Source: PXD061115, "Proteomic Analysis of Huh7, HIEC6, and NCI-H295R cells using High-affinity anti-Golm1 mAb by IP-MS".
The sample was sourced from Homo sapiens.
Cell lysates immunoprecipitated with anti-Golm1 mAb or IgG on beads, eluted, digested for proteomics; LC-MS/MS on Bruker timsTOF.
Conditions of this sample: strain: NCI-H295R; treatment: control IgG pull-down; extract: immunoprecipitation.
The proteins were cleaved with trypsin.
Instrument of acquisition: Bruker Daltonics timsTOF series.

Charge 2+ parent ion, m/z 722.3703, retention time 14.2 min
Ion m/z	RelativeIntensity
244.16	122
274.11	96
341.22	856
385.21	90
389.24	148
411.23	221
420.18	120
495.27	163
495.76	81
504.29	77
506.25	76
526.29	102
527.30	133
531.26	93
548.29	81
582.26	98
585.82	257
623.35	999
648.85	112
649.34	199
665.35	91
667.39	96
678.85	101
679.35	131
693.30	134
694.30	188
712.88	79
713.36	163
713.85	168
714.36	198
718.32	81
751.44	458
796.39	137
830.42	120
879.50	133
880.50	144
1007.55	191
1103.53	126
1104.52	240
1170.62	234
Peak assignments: 244.16 y2, 341.22 y3, 526.29 y5, 623.35 y6, 751.44 y7, 879.50 y8, 1007.55 y9, 504.29 y9^2, 1170.62 y10, 585.82 y10^2, 678.85 y11^2, 274.11 b2, 693.30 b5, 1103.53 b9, 495.76 y9-17^2, 713.36 parent-18^2, 713.85 parent-17^2, 411.23 internal QKPG, 420.18 internal YQQ, 679.35 y11^2 iso1, 714.36 parent-17^2 iso1, 880.50 y8 iso1
Best hit: SWYQQKPGQPPK (99%)
PTMs: none
Chemical formula: C67H98N18O18
Intensity explained: 70%
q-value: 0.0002
Neutral mass: 1442.726 Da
Cleavage: one end was not made by the enzyme